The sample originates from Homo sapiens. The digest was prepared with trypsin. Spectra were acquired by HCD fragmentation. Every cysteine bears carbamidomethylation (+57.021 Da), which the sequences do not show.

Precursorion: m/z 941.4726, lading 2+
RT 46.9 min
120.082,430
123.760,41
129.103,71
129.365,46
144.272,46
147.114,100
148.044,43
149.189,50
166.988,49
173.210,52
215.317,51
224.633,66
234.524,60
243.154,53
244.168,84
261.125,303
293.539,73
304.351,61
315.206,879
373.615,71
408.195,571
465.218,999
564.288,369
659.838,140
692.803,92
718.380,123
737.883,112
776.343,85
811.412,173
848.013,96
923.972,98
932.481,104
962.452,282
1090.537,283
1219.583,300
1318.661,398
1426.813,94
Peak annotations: 147.114 y1 +K | 315.206 y3 +PA | 718.380 y7 | 962.452 y9 +ED | 1090.537 y10 +K | 1219.583 y11 +E | 1318.661 y12 +V | 659.838 y12^2 | 737.883 y14^2 +GV | 811.412 y15^2 +F | 261.125 b2 +[+42.0106]-AF | 408.195 b3 +F | 465.218 b4 +G | 564.288 b5 +V | 129.103 y1-H2O | 932.481 p-H2O^2 | 120.082 imm(F)
Matches:
- [+42.0106]-AFFGVVEKEDSQSTPAK, high, 99%
Modified residues: acetylation on the N-terminus
Share of listed intensity explained: 81%
Source protein: Apoptosis facilitator Bcl-2-like protein 14 (BCL2L14, Q9BZR8)
Measured neutral mass: 1880.931 Da